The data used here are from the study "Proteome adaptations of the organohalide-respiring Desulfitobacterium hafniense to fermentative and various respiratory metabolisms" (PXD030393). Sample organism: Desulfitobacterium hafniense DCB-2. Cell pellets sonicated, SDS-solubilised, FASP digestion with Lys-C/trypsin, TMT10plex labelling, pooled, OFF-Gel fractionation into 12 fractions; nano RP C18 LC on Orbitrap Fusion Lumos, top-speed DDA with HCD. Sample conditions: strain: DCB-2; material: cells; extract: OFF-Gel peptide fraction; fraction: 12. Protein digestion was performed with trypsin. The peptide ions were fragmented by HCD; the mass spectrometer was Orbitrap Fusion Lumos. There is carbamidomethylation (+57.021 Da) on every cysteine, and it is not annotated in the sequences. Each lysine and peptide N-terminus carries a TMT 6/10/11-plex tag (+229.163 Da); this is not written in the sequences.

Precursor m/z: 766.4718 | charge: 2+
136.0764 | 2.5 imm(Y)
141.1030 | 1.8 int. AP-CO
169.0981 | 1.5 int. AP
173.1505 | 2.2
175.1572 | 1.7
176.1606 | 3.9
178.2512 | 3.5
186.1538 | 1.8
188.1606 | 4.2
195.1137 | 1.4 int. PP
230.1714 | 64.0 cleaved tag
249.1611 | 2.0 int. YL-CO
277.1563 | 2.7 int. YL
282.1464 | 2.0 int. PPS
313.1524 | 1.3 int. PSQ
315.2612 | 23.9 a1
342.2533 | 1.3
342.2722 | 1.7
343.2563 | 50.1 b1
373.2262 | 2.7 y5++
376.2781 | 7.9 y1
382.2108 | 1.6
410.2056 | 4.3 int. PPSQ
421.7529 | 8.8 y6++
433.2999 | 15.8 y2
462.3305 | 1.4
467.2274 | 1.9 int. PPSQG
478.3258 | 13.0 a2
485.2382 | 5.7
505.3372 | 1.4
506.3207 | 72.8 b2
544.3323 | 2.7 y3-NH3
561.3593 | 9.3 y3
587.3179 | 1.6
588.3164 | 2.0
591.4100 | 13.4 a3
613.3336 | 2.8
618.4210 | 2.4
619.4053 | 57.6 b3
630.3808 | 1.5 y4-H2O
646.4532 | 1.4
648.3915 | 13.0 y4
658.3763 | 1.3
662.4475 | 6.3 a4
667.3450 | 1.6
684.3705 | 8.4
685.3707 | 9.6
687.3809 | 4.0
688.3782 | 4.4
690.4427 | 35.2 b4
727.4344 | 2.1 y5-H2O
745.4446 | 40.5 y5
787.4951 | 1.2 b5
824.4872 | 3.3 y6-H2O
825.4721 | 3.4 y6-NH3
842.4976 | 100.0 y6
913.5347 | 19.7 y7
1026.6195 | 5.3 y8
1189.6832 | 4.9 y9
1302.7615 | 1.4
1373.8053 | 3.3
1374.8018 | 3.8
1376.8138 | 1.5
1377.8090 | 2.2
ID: LYLAPPSQGK
Confidence in the match: 99%
PTMs: only the fixed ones; Theoretical neutral mass: 1530.9176 Da; Share of listed intensity explained: 88%; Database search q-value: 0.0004; Taxon: Desulfitobacterium hafniense; Observed mass: 1530.929 Da; Order not shown by the fragments: none